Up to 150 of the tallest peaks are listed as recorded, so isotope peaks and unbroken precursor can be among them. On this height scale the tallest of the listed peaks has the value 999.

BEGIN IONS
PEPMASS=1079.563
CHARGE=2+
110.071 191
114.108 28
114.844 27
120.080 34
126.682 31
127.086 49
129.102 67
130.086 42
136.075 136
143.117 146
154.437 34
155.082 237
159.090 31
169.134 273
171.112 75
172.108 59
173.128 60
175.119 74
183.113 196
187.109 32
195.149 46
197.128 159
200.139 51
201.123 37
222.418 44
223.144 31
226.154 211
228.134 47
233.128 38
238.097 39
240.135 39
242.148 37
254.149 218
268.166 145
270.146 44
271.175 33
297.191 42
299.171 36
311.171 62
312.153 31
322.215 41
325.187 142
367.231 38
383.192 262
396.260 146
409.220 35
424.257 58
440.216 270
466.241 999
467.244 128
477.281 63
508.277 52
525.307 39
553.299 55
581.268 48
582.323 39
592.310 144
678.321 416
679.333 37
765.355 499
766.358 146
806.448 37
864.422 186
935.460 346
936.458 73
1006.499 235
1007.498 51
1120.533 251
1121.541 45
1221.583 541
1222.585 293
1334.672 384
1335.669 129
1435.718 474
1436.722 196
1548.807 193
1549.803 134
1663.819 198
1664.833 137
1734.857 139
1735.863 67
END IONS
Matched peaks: 466.241 -> y4 | 1221.583 -> y12 | 765.355 -> y7 | 1435.718 -> y14 | 678.321 -> y6 | 1334.672 -> y13 | 935.460 -> y9 | 1222.585 -> y12 iso1 | 169.134 -> internal-PV-CO | 383.192 -> internal-PVAD | 1120.533 -> y11 | 155.082 -> internal-GP | 1006.499 -> y10 | 254.149 -> internal-GPV | 1663.819 -> y16 | 1436.722 -> y14 iso1 | 1548.807 -> y15 | 864.422 -> y8 | 197.128 -> internal-PV | 766.358 -> y7 iso1 | 143.117 -> a2 | 396.260 -> a5 | 268.166 -> internal-IGP | 592.310 -> b7-H2O | 325.187 -> b4 | 1734.857 -> y17 | 1664.833 -> y16 iso1 | 1549.803 -> y15 iso1 | 1335.669 -> y13 iso1 | 467.244 -> y4 iso1 | 171.112 -> b2 | 175.119 -> y1 | 936.458 -> y9 iso1 | 1735.863 -> y17 iso1 | 477.281 -> b6-H2O | 424.257 -> b5 | 1007.498 -> y10 iso1 | 200.139 -> a3 | 127.086 -> internal-GP-CO | 581.268 -> y5 | 228.134 -> b3 | 1121.541 -> y11 iso1 | 297.191 -> a4 | 367.231 -> internal-IGPV | 806.448 -> b9-H2O | 242.148 -> internal-AAV | 409.220 -> y3 | 120.080 -> immonium F | 187.109 -> internal-VS
ID: GIGPVADLTITNAAVSPDGFSR (near certain)
PTMs: none
Calculated mass: 2157.1066 Da
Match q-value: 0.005
Precursor neutral mass: 2157.111 Da
Order taken from the database: G1-I2, F20-S21

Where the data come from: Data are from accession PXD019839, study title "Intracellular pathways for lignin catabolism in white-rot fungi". Species listed for the study: Trametes versicolor and Gelatoporia subvermispora. Digestion protease: trypsin. What were the spectra measured on? Q Exactive.